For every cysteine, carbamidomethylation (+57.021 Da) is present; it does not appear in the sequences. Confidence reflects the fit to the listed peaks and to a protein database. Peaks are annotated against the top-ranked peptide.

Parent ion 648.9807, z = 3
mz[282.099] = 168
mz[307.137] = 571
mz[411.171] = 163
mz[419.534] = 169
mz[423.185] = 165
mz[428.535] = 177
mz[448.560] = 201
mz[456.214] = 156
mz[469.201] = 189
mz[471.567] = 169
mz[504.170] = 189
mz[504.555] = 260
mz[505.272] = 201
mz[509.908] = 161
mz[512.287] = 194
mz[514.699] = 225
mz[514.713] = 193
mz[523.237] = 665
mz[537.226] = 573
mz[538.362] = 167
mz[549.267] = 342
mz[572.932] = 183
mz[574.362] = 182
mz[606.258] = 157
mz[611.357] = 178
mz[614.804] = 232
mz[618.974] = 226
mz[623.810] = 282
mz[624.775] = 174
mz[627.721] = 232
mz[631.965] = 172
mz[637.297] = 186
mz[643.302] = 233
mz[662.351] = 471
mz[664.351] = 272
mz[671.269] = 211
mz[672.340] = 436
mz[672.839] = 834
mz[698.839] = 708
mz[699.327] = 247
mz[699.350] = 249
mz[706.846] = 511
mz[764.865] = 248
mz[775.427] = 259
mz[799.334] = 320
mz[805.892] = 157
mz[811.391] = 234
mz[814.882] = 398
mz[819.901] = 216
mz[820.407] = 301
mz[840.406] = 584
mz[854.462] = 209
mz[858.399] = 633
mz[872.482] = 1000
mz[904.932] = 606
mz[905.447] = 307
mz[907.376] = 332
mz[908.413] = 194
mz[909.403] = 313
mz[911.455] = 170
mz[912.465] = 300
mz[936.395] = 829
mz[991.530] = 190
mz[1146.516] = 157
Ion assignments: 307.137 = y2 +CK, 549.267 = y4 +LE, 662.351 = y5 +L, 775.427 = y6 +L, 872.482 = y7 +P, 505.272 = y8^2 +H, 840.406 = y13^2, 671.269 = b5, 799.334 = b6 +Q, 936.395 = b7 +H, 537.226 = b8^2 +H, 698.839 = b11^2 +PLL, 819.901 = b13^2 +LE, 854.462 = y7-18, 991.530 = y8-18, 411.171 = b3-18, 811.391 = b13-17^2, 643.302 = precursor-17^3, 820.407 = b13^2 M+1
Call: HQYNQQHHPLLLECK
Assignment confidence: secure
Formula: C85H129N27O24S; Calculated monoisotopic mass: 1943.9424 Da; Matched intensity: 39%; Bonds covered: 9 of 14; Order taken from the database: H1-Q2, Y3-Q5, L12-E13, C14-K15

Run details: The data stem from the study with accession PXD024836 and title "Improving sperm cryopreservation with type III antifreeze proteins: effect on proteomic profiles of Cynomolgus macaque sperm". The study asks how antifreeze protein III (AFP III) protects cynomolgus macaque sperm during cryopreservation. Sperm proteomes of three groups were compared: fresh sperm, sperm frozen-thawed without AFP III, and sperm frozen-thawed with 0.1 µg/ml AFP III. Sample details: organism: Macaca fascicularis; material: sperm. Enzymatic digestion was performed using trypsin. Which instrument? timsTOF Pro.